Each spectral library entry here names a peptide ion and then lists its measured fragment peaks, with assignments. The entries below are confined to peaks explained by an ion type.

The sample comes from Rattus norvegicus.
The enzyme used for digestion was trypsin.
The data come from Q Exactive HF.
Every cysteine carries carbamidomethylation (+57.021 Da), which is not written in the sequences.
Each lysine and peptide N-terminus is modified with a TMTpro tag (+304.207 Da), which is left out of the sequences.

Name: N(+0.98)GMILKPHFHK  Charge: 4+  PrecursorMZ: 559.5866
110.071[27] imm(H);
120.081[10] imm(F);
305.214[34] whole tag;
420.241[32] b1;
451.319[53] y1;
477.262[9] b2;
588.378[76] y2;
608.302[34] b3;
721.387[40] b4;
735.447[35] y3;
834.470[16] b5;
872.506[18] y4;
969.558[59] y5;
1238.777[14] a6;
1266.772[100] b6;
1500.884[26] b8;
1816.090[11] y10;
2235.319[30] parent
Chance of being right: 99%